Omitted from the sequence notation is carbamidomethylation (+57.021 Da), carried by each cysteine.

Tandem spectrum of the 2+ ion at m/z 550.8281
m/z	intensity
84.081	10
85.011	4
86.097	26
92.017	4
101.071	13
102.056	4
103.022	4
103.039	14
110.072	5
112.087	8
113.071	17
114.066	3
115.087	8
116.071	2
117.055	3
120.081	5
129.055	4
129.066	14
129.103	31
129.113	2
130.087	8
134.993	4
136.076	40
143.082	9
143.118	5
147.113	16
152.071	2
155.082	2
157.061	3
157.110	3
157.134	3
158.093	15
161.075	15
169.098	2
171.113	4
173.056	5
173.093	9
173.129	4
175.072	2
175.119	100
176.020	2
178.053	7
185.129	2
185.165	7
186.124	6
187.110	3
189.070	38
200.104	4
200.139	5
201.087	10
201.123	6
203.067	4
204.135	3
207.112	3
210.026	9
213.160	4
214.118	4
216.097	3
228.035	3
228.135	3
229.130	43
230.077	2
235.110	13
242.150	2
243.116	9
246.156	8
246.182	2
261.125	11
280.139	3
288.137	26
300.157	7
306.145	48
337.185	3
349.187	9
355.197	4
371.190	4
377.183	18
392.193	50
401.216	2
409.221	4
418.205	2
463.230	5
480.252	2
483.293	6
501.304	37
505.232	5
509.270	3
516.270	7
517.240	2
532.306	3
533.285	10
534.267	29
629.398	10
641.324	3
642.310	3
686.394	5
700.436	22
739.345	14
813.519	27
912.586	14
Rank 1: GMVLAKPGTVK
Confidence: near certain
Chemical formula: C49H89N13O13S; Calculated mass: 1099.6424 Da; Precursor mass error: -0.6 ppm; Explained intensity: 28%; Cleavages seen: 7 of 10; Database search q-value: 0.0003; Source protein: Elongation factor Tu, mitochondrial (TUF1, P02992); Taxon: Saccharomyces cerevisiae
Ions assigned: 147.113 [y1], 246.182 [y2], 501.304 [y5], 629.398 [y6], 700.436 [y7], 813.519 [y8], 912.586 [y9], 189.070 [b2], 288.137 [b3], 129.103 [y1-18], 130.087 [y1-17], 483.293 [y5-18], 242.150 [y5-18^2], 161.075 [a2], 355.197 [PGTV internal], 84.081 [Imm-K-17], 86.097 [Imm-L/I]

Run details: Organisms in this study: Chlamydomonas reinhardtii and Saccharomyces cerevisiae. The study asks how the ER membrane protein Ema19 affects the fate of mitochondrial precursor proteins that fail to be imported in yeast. Sample details: material: cell lysate; medium: full medium with 2% glucose; extract: GFP-Trap co-immunoprecipitation, on-bead tryptic digest. The peptides come from proteins digested with trypsin. These spectra were measured on Q Exactive HF. Peaks come from MaxQuant's processed lists, in which most multiply charged fragments are given as 1+.